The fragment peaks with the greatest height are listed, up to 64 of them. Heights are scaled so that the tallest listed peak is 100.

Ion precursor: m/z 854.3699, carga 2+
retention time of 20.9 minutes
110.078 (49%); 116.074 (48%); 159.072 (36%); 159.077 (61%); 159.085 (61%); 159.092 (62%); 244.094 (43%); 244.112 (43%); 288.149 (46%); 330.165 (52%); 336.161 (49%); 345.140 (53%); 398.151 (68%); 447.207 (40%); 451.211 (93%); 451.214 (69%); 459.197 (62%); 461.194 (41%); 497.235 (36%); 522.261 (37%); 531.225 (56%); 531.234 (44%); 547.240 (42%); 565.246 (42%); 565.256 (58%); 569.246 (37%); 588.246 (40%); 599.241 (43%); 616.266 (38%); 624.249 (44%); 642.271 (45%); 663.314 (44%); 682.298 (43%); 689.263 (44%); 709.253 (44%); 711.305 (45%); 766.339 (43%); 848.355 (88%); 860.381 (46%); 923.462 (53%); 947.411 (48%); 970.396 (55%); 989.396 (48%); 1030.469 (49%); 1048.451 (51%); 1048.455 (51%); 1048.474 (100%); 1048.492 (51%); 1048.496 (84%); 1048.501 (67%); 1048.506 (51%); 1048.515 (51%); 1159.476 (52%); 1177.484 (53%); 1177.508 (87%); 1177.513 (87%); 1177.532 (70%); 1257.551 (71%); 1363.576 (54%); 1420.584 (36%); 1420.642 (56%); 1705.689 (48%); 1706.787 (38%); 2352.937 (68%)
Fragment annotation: b(2) (159.08), immonium W (159.09), internal-GEG (244.09), internal-ETV (330.17), y(3)-H2O (336.16), b(4) (345.14), internal-EMH (398.15), y(4) (451.21), b(5) (531.23), b(6)-H2O (642.27), y(11)(2+) (682.30), y(13)-H2O(2+) (766.34), y(7) (848.36), b(8) (860.38), y(8) (947.41), b(9) (989.40), y(9)-H2O (1030.47), y(9) (1048.47), y(10)-H2O (1159.48), y(10) (1177.51), b(11) (1257.55), y(11) (1363.58), y(12) (1420.64)
Matches:
#1 TGEGWETVEMHPAYT [0.99]
Modified residues: none
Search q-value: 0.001
Protein: Nucleobindin-1 (NUCB1, Q02818)
Species: Homo sapiens
Neutral mass: 1706.725 Da
Order not fixed by the main ion series: T1-G2, M10-H11, P12-T15

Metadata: Organism(s): Homo sapiens. Recorded for this sample: run type: fraction series; strain: IHW09093; material: HLA-homozygous B lymphoblastoid cells; medium: RPMI with 15% fetal bovine serum and sodium pyruvate; extract: HLA-DQ-bound peptides (SPVL3 antibody affinity eluate); fraction: RP-HPLC fraction 21. The peptides went into the measurement without being digested by a protease. Data acquired on TripleTOF 5600.